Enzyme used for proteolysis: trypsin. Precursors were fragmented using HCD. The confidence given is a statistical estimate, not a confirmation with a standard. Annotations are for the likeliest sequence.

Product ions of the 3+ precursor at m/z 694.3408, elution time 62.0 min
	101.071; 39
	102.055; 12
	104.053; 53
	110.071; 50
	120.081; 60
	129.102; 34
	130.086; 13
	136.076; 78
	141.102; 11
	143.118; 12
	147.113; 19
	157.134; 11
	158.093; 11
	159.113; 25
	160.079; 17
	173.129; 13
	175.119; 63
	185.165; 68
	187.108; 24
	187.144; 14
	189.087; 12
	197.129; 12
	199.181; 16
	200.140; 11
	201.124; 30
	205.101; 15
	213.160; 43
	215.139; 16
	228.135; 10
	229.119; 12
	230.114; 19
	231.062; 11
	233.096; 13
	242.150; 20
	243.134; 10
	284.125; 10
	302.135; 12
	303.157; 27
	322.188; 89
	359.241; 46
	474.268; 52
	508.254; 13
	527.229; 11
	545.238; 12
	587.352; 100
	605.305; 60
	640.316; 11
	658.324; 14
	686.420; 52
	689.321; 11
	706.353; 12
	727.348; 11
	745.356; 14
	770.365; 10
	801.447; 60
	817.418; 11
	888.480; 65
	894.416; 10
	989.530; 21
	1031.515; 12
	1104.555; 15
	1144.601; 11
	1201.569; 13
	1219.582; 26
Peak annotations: [(175.12, "y1"), (359.24, "y3"), (474.27, "y4"), (587.35, "y5"), (686.42, "y6"), (801.45, "y7"), (888.48, "y8"), (989.53, "y9"), (1104.56, "y10"), (1219.58, "y11"), (233.10, "b2"), (158.09, "y1-17"), (1201.57, "y11-18"), (545.24, "b5-18"), (658.32, "b6-18"), (745.36, "b7-18"), (205.10, "a2"), (284.13, "internal-SVD-18"), (302.14, "internal-SVD"), (101.07, "immonium Q"), (104.05, "immonium M")]
Rank 1: MTQTTLSVDDTSDVIDALR
Match probability: 0.99
Mods: none
Molecular formula: C85H145N23O35S
Monoisotopic mass: 2079.9994 Da
Error: +0.6 ppm
Backbone bonds with an ion: 11 of 18
Specificity: one end was not made by the enzyme
Residues whose order the peaks leave open: M1-T2, Q3-V8, A17-L18